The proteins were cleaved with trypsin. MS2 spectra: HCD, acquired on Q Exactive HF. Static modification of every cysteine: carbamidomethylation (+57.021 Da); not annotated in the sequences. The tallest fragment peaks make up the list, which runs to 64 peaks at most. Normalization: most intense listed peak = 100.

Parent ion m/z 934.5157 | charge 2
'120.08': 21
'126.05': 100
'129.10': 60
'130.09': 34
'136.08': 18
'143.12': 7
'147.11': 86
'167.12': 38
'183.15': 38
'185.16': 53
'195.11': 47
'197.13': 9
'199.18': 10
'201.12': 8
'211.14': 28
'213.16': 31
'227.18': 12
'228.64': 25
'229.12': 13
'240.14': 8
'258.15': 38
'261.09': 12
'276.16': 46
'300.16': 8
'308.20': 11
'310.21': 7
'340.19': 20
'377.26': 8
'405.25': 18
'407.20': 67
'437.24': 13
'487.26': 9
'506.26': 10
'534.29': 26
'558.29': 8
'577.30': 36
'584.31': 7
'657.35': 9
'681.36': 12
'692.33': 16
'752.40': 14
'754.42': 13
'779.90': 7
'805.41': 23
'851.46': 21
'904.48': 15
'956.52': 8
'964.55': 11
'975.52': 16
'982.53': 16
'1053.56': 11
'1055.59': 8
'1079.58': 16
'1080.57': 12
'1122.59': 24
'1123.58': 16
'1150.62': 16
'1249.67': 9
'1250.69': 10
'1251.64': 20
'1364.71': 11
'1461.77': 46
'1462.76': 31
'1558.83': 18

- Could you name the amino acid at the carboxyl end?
  Lysine (K)

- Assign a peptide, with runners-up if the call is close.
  {"LVPPPLEFAVLDAVMEK": 0.99}

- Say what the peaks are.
  - 120.08: Imm-F
- 129.10: y1-H2O
- 130.09: y1-NH3
- 147.11: y1
- 167.12: internal-PP-CO
- 183.15: internal-PL-CO
- 185.16: a2
- 195.11: internal-PP
- 197.13: internal-VP
- 201.12: internal-LD-CO
- 211.14: internal-PL
- 213.16: b2
- 229.12: internal-LD
- 258.15: y2-H2O
- 261.09: internal-ME
- 276.16: y2
- 300.16: internal-LDA
- 308.20: internal-PPL
- 310.21: b3
- 405.25: internal-PPPL
- 407.20: y3
- 437.24: internal-PPLE
- 487.26: internal-PLEF
- 506.26: y4
- 534.29: internal-PPPLE
- 558.29: internal-PLEFA
- 577.30: y5
- 584.31: internal-PPLEF
- 681.36: internal-PPPLEF
- 692.33: y6
- 805.41: y7
- 904.48: y8
- 964.55: b9
- 975.52: y9
- 1122.59: y10
- 1251.64: y11
- 1364.71: y12
- 1461.77: y13
- 1558.83: y14

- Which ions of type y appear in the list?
  y1, y2, y3, y4, y5, y6, y7, y8, y9, y10, y11, y12, y13 and y14.